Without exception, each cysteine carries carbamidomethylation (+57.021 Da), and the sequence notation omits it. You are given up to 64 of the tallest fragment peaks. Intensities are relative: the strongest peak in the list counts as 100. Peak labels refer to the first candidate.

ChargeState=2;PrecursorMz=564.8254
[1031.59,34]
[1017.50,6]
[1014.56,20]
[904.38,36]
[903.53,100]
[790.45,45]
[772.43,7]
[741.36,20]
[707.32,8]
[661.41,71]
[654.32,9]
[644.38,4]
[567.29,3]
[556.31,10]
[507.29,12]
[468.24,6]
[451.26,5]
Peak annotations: 451.26: y3 +IYR, 661.41: y5 +PI, 790.45: y6 +E, 903.53: y7 +I, 1031.59: y8 +Q, 468.24: b4, 644.38: y5-NH3, 772.43: y6-H2O, 1014.56: y8-NH3, 507.29: y8-H2O++, 556.31: prec-NH3++
Likeliest peptide: PQIEPIIYR
Confidence: 0.99
Also possible: none
Mods: none | Formula: C53H85N13O14 | Monoisotopic mass: 1127.6339 Da | Precursor mass error: +2.1 ppm | Intensity explained: 79% | Bonds covered: 5 of 8 | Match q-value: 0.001 | Neutral mass: 1127.636 Da

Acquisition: Species sampled: Arabidopsis thaliana. Sample conditions: strain: Col-0; time: 2.5 weeks growth; medium: soil, 16 hour photoperiod. Digest: trypsin. Analysis was carried out on Q Exactive.